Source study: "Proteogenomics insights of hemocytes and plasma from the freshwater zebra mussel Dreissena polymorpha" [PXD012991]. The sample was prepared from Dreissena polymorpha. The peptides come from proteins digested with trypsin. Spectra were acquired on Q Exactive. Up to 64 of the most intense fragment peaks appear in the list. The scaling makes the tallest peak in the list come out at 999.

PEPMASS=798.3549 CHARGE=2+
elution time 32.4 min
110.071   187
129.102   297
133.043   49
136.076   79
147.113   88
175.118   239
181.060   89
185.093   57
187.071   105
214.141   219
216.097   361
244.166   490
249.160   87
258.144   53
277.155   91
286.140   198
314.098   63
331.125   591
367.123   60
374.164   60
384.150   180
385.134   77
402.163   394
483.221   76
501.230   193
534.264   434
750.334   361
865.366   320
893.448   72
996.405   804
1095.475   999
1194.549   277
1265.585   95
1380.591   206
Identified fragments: 175.118 = y1; 534.264 = y5; 750.334 = y7; 865.366 = y8; 996.405 = y9; 1095.475 = y10; 1194.549 = y11; 1265.585 = y12; 1380.591 = y13; 216.097 = b2; 331.125 = b3; 402.163 = b4; 501.230 = b5; 314.098 = b3-NH3; 384.150 = b4-H2O; 385.134 = b4-NH3; 483.221 = b5-H2O; 374.164 = a4; 187.071 = internal-DA; 286.140 = internal-DAV
Proposed sequence: SQDAVVMDTDSGSQR
Conf.: 0.99
PTMs: none
Mass error: +3.7 ppm
From protein: MCM3-like winged helix domain-containing protein (DPMN_068946, A0A9D3YYI4)
Protein positions: 55-69
Measured neutral mass: 1594.695 Da
Residues the ladder does not order: S1-Q2, T9-D10, S11-Q14